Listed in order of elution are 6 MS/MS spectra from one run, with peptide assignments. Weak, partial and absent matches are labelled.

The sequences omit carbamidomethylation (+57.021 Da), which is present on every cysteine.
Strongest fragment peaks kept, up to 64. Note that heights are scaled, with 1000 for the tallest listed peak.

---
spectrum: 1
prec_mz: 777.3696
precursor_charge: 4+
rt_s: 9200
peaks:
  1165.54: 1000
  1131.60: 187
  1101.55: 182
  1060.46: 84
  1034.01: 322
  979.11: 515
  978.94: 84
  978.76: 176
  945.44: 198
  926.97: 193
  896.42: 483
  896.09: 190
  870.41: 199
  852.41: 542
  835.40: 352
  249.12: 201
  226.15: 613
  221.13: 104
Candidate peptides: {"TATFMPKPLYGDN[+0.9840]GSGMHVHMSIWKDGK": "65%", "TATFMPKPLYGDN[+0.9840]GSGMHVHMSLWKDGK": "25%"}
Precursor neutral mass: 3105.449 Da
Labelled peaks (top candidate):
221.13  int. TF-CO
226.15  int. PK
249.12  int. TF
835.40  y15 2+
852.41  y23 3+
896.09  y24 3+
896.42  y24 3+ isotope
978.94  y18 2+
1060.46  y19 2+
1101.55  y9
1165.54  y21 2+

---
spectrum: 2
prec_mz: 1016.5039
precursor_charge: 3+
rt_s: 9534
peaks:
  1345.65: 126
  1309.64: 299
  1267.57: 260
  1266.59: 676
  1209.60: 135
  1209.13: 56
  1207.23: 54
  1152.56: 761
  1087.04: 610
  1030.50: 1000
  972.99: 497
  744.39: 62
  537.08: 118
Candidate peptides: {"SGITASNLMIN[+0.9840]GVSAQTLSANAANEREQAK": "60%"}
Precursor neutral mass: 3046.490 Da
Labelled peaks:
744.39  b8
972.99  y19 2+
1030.50  y20 2+
1087.04  y21 2+
1152.56  y22 2+
1309.64  y25 2+

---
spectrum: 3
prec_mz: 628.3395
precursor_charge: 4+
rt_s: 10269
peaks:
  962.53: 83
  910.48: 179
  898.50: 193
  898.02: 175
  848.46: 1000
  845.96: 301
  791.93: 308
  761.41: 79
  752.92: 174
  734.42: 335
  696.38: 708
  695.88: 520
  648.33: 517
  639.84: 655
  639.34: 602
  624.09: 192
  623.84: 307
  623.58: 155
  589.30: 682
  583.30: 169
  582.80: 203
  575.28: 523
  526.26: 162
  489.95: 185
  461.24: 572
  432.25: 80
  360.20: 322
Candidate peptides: {"QAIGSEEVIDVRPADLLKPEMAK selected as M+1": "60%"}
Precursor neutral mass: 2509.329 Da (M+1 peak)
Labelled peaks:
489.95  y13 3+
575.28  y5
623.58  precursor-H2O 4+
734.42  y13 2+
791.93  y14 2+
962.53  y17 2+

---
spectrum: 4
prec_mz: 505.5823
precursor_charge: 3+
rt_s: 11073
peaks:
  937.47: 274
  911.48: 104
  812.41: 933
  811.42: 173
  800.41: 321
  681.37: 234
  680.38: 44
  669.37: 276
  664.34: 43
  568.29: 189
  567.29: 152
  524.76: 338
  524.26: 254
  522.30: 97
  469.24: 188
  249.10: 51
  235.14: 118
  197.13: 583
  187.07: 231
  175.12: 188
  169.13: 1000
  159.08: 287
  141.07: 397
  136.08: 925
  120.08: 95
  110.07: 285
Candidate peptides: {"ADYVQHMFAYLR selected as M+1": "99%"}
Molecular formula: C70H100N18O18S
Precursor neutral mass: 1513.725 Da (M+1 peak)
Labelled peaks:
110.07  Imm-H
120.08  Imm-F
136.08  Imm-Y
159.08  a2
175.12  y1
187.07  b2
469.24  y7 2+
522.30  y4
524.76  y8-NH3 2+
664.34  y10 2+
669.37  y5
800.41  y6
937.47  y7

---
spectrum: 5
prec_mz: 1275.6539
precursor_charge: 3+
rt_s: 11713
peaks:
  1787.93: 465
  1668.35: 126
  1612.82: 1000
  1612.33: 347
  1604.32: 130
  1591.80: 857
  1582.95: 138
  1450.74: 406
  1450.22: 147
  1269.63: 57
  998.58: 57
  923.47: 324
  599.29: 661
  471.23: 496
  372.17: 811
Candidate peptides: {"SHFVQPNLPQFNDDGGDENKPFLVKPDSLLVNLK selected as M+3": "25%", "SHFVQPNLPQFN[+0.9840]DDGGDENKPFLVKPDSLLVNLK selected as M+2": "15%", "SHFVQPNLPQFNDDGGDEN[+0.9840]KPFLVKPDSLLVNLK selected as M+2": "15%"}
Precursor neutral mass: 3823.940 Da (M+3 peak)
Labelled peaks (top candidate):
372.17  b3
471.23  b4
599.29  b5
923.47  b8
998.58  y9
1582.95  y14
1612.33  y29 2+
1612.82  y29 2+ isotope

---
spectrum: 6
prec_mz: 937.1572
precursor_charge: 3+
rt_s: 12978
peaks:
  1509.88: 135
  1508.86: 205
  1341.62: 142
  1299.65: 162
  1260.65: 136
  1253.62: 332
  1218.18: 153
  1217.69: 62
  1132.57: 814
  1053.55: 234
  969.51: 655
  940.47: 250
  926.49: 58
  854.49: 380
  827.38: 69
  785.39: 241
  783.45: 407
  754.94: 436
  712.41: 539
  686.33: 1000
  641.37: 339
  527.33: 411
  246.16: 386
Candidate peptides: {"LAQDAAQELLIDGPLQYDAAANPAIAR selected as M+1": "90%"}
Molecular formula: C123H198N34O41
Precursor neutral mass: 2808.450 Da (M+1 peak)
Labelled peaks:
246.16  y2
527.33  y5
641.37  y6
712.41  y7
783.45  y8
827.38  b8
854.49  y9
926.49  y18-NH3 2+
940.47  b9
969.51  y10
1053.55  b10
1132.57  y11
1260.65  y12

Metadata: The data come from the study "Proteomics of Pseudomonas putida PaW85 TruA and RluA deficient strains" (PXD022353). In terms of species, the sample is from Pseudomonas putida KT2440. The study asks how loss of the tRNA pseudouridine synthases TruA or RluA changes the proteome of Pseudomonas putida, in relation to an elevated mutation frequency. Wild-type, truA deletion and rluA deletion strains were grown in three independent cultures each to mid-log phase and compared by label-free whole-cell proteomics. Sample conditions: strain: PaW85 (KT2440 isogenic); material: whole cells; genotype: wild type; medium: M9 glucose + casamino acids; time: mid-log phase. The digest was prepared with trypsin. Run on LTQ Orbitrap XL.